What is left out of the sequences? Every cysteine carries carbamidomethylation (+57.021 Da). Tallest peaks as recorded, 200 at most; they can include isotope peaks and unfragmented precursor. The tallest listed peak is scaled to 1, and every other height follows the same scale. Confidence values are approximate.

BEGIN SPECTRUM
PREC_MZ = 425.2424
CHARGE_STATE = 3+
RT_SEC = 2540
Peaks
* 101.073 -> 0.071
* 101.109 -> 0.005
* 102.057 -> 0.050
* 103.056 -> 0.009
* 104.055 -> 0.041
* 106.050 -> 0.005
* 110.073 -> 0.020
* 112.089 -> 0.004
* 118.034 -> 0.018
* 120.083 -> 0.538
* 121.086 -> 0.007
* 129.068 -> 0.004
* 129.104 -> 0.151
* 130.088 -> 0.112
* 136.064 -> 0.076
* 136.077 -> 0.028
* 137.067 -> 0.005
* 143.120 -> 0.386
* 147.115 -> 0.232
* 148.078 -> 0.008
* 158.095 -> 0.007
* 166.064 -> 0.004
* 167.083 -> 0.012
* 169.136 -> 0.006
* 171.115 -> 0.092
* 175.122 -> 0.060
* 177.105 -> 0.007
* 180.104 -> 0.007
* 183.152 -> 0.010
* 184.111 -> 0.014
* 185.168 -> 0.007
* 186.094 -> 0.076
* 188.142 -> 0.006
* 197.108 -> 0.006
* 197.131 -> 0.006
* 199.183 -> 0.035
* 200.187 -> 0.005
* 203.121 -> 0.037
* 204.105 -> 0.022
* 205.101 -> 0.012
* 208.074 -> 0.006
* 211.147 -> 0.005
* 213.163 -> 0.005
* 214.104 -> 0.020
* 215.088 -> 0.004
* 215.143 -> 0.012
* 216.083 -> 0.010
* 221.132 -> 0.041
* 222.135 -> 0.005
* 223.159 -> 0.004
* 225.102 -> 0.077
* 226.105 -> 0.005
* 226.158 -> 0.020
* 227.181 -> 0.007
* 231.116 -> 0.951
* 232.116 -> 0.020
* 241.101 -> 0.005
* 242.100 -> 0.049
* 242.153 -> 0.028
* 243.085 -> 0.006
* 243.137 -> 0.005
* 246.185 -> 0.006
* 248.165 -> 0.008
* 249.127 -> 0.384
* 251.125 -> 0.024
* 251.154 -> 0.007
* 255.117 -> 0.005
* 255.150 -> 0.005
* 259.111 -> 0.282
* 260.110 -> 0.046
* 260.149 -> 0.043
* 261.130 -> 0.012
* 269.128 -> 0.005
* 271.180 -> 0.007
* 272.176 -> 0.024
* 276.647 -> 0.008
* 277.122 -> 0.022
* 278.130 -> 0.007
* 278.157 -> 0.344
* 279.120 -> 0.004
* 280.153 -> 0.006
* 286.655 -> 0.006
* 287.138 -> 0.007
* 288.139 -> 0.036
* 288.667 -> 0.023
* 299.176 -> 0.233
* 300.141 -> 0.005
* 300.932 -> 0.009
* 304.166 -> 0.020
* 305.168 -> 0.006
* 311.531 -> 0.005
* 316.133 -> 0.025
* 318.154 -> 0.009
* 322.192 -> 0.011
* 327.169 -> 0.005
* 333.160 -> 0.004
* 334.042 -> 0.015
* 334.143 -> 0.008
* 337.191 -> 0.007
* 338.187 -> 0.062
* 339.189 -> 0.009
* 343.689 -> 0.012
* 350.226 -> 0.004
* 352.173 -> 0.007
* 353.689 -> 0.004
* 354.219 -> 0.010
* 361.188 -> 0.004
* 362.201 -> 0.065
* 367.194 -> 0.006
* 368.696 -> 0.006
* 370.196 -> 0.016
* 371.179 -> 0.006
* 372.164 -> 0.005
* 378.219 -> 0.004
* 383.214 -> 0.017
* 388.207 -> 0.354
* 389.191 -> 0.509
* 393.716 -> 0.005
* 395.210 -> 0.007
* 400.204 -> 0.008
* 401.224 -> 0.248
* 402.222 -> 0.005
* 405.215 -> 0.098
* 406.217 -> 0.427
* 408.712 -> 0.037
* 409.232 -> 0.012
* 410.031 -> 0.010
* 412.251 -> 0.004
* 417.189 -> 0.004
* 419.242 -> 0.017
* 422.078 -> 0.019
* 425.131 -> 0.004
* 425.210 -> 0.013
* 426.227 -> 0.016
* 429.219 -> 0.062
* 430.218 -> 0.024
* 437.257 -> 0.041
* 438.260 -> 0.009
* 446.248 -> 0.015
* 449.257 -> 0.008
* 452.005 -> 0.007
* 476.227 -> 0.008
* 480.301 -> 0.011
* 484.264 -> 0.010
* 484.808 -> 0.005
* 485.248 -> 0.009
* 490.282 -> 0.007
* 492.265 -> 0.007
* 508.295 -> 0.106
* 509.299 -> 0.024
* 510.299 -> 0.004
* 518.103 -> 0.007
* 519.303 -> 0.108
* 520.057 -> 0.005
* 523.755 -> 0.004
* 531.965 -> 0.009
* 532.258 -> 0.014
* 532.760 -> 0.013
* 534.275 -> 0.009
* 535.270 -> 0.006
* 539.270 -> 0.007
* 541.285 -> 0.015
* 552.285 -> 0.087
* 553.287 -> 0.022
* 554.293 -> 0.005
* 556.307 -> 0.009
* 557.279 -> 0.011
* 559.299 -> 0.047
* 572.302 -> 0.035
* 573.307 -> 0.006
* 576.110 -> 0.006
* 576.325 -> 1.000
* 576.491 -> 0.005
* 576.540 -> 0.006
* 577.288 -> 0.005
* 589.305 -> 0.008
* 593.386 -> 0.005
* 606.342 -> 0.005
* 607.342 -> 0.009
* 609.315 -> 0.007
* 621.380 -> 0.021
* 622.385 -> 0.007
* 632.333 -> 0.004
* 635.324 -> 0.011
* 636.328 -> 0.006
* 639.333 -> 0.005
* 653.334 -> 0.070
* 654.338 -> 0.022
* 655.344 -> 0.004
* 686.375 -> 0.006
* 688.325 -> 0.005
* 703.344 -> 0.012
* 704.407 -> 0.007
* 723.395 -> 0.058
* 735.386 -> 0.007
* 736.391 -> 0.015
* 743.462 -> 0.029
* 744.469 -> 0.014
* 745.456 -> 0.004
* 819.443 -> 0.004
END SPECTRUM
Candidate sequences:
- SHIVAITFTER - 90%
Modifications: none
Formula: C57H92N16O17
Calculated monoisotopic mass: 1272.6826 Da
Precursor mass error: +17.8 ppm
Explained intensity: 16%
Source protein: Pyruvate kinase (pyk, A0A2R8A0K1)
Taxon: Carnobacterium divergens
Order not shown by the fragments: S1-H2
Explained peaks: 175.122 -> y_1, 304.166 -> y_2, 405.215 -> y_3, 552.285 -> y_4, 276.647 -> y_4²⁺, 653.334 -> y_5, 327.169 -> y_5²⁺, 225.102 -> b_2, 338.187 -> b_3, 437.257 -> b_4, 508.295 -> b_5, 621.380 -> b_6, 158.095 -> y_1-NH3, 287.138 -> y_2-NH3, 534.275 -> y_4-H2O, 635.324 -> y_5-H2O, 819.443 -> y_7-H2O, 419.242 -> b_4-H2O, 490.282 -> b_5-H2O, 197.108 -> a_2, 480.301 -> a_5, 593.386 -> a_6, 102.057 -> immonium E, 110.073 -> immonium H, 112.089 -> immonium R-NH3, 120.083 -> immonium F, 121.086 -> immonium F isotope, 226.105 -> b_2 isotope, 305.168 -> y_2 isotope, 339.189 -> b_3 isotope, 438.260 -> b_4 isotope, 509.299 -> b_5 isotope, 510.299 -> b_5 2nd isotope, 553.287 -> y_4 isotope, 554.293 -> y_4 2nd isotope, 622.385 -> b_6 isotope, 636.328 -> y_5-H2O isotope, 654.338 -> y_5 isotope, 655.344 -> y_5 2nd isotope

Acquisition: Conditions of this sample: material: bacterial cells; medium: meat simulation medium; time: exponential growth phase. Proteolysis: trypsin. Acquisition details: instrument Q Exactive HF-X, fragmentation HCD.